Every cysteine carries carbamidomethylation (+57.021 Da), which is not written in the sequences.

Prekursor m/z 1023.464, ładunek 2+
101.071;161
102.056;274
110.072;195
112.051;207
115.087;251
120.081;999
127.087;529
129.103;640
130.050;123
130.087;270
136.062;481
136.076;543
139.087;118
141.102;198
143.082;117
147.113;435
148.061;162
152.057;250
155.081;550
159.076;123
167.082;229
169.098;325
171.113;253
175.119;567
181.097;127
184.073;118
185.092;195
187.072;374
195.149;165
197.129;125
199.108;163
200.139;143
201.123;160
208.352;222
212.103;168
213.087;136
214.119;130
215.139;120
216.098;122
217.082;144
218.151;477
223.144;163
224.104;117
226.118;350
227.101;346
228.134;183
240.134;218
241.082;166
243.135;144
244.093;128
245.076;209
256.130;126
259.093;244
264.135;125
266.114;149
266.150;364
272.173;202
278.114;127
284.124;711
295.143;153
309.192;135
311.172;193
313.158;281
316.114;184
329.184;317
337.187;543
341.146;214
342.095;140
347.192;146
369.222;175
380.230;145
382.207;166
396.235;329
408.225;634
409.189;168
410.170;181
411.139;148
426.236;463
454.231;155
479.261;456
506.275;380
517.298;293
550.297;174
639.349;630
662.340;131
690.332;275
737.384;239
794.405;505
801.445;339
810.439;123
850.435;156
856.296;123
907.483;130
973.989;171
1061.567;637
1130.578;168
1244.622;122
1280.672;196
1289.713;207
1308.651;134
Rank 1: GPEGLSYNS(ph)PGLGGYGLEAK
Reliability: 90%
Other candidates: GPEGLS(ph)YNSPGLGGYGLEAK - 5%
Chemical formula: C87H133N22O33P
Bonds covered: 12 of 19
Residues whose order the peaks leave open: G1-P2, S6-S9, P10-G11, G14-Y15, G16-L17
Peak identities (best match):
* 102.056 = imm. E
* 127.087 = a2+
* 129.103 = y1-H2O+
* 130.087 = y1-NH3+
* 136.076 = imm. Y
* 147.113 = y1+
* 155.081 = b2+
* 200.139 = y2-H2O+
* 201.123 = y2-NH3+
* 218.151 = y2+
* 228.134 = int GLG
* 256.130 = a3+
* 266.114 = b3-H2O+
* 278.114 = int GGY
* 284.124 = b3+
* 329.184 = y3-H2O+
* 341.146 = b4+
* 347.192 = y3+
* 382.207 = int PGLGG
* 426.236 = a5+
* 454.231 = b5+
* 517.298 = y5+
* 737.384 = y7+
* 794.405 = y8+
* 907.483 = y9+
* 1061.567 = y11+
* 1130.578 = y12-H3PO4+
* 1244.622 = y13-H3PO4+

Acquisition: Source organism: Neurospora crassa. The sample: strain: FGSC 2489; genotype: wild type; medium: Vogel's salts, pre-grown on 2% sucrose; treatment: cellobiose; dose: 0.5%; time: 2 minute; extract: IMAC phosphopeptide enrichment. Measurements were performed with Q Exactive as the instrument.